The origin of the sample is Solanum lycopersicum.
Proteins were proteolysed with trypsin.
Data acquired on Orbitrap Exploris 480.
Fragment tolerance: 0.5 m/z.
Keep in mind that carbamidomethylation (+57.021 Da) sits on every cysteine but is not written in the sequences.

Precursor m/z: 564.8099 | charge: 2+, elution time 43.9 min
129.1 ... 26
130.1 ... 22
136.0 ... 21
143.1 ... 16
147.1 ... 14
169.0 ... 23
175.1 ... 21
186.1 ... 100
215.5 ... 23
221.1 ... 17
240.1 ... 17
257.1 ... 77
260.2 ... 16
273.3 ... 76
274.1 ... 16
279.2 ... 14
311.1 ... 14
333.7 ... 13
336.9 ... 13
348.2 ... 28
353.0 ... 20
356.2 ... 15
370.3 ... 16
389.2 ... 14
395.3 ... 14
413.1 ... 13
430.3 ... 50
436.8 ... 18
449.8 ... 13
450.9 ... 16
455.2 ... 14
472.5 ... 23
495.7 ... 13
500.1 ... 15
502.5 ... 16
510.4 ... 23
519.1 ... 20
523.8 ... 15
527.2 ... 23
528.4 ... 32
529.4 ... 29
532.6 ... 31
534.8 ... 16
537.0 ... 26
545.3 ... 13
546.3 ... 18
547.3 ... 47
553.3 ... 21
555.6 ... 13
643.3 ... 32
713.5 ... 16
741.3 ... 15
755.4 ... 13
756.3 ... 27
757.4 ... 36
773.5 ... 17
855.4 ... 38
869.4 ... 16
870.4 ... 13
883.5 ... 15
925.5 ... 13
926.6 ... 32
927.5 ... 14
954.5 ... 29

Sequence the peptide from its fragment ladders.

Precursor m/z = 564.8099, charge = 2+, neutral mass = 1127.605 Da.

Reading the y ions from the C-terminus, with water plus a proton (19.018) as the start:
y1 175.1: +156.1 = R
y3 430.3: +255.2 = a gap (could be R + V, in either order)
y4 545.3: +115.0 = D
y6 773.5: +228.2 = a gap (could be D + L/I, or E + V, or M + P, or N + N, in either order)
MH+ exceeds the last y ion by 355.1, corresponding to a gap, not read here

Series: b; read from: N-terminus; start: a proton (1.007):
b2 186.1: +185.1 = a gap (could be A + N, or G + K/Q, in either order)
b3 257.1: +71.0 = A
b4 356.2: +99.1 = V
b? 855.4: +499.2 = a gap, not read here
b? 954.5: +99.1 = V
Last b ion to MH+ minus water: 156.1 = R

Given the precursor mass, the b ion at 855.4 and the y ion at 430.3 break bonds that are 156.1 apart: R

Putting the steps together: <185.1>AV<228.2>DRVR. This is not a full sequence.

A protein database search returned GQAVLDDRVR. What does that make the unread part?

The gap of 185.1 is GQ, calculated 185.080.
The gap of 228.2 is LD, calculated 228.111.
Peptide mass: 1127.605 Da (calculated).

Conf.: confident
What each peak is: 169.0 [b2-NH3+]; 175.1 [y1+]; 186.1 [b2+]; 240.1 [b3-NH3+]; 257.1 [b3+]; 356.2 [b4+]; 430.3 [y3+]; 436.8 [y7++]; 472.5 [y8++]; 545.3 [y4+]; 643.3 [y5-NH3+]; 755.4 [y6-H2O+]; 773.5 [y6+]; 855.4 [b8+]; 925.5 [y8-H2O+]; 954.5 [b9+]